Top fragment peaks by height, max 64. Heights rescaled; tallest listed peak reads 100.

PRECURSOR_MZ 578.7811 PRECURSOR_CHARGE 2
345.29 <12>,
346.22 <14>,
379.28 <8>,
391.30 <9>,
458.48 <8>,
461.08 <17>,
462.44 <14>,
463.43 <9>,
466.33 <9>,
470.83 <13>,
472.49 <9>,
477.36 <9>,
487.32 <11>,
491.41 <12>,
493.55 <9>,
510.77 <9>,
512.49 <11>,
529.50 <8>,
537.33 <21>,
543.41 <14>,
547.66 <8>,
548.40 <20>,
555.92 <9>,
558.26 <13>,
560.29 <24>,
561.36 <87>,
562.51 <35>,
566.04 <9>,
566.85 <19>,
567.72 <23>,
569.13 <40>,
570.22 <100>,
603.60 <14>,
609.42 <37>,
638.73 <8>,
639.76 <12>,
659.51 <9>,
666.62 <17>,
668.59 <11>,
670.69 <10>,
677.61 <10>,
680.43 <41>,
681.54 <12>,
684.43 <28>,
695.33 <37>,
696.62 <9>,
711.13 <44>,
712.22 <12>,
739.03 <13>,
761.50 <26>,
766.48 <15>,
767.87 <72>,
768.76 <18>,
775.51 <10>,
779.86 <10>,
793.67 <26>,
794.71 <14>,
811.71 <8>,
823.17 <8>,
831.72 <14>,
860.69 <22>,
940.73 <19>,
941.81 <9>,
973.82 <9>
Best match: DTFLAFADEK [0.99]
Mods: none; Calculated monoisotopic mass: 1155.5448 Da; Explained intensity: 31%; Backbone bonds with an ion: 6 of 9; Precursor neutral mass: 1155.548 Da; Stretches of unproven order: D1-T2, D8-K10
Fragment assignments:
345.29 <12> [?],
346.22 <14> [b3-H2O],
379.28 <8> [?],
391.30 <9> [y3],
458.48 <8> [?],
461.08 <17> [?],
462.44 <14> [y4],
463.43 <9> [?],
466.33 <9> [?],
470.83 <13> [?],
472.49 <9> [?],
477.36 <9> [b4],
487.32 <11> [?],
491.41 <12> [?],
493.55 <9> [?],
510.77 <9> [?],
512.49 <11> [?],
529.50 <8> [?],
537.33 <21> [?],
543.41 <14> [?],
547.66 <8> [?],
548.40 <20> [b5],
555.92 <9> [?],
558.26 <13> [?],
560.29 <24> [?],
561.36 <87> [?],
562.51 <35> [?],
566.04 <9> [?],
566.85 <19> [?],
567.72 <23> [?],
569.13 <40> [?],
570.22 <100> [p-H2O(2+)],
603.60 <14> [?],
609.42 <37> [y5],
638.73 <8> [?],
639.76 <12> [?],
659.51 <9> [?],
666.62 <17> [?],
668.59 <11> [?],
670.69 <10> [?],
677.61 <10> [?],
680.43 <41> [y6],
681.54 <12> [y6 iso1],
684.43 <28> [?],
695.33 <37> [b6],
696.62 <9> [?],
711.13 <44> [?],
712.22 <12> [?],
739.03 <13> [?],
761.50 <26> [?],
766.48 <15> [b7],
767.87 <72> [?],
768.76 <18> [?],
775.51 <10> [?],
779.86 <10> [?],
793.67 <26> [y7],
794.71 <14> [y7 iso1],
811.71 <8> [?],
823.17 <8> [?],
831.72 <14> [?],
860.69 <22> [?],
940.73 <19> [y8],
941.81 <9> [y8 iso1],
973.82 <9> [?]

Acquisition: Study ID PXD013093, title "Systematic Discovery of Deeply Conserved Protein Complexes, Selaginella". This one is from Selaginella moellendorffii. Experimental condition: run type: fraction series; material: green tissue; extract: native protein extract, size exclusion chromatography; fraction: SEC fraction 05. The sample was digested using trypsin. Acquisition instrument: Orbitrap Fusion Lumos. MS2 resolution: low (0.5 m/z tolerance).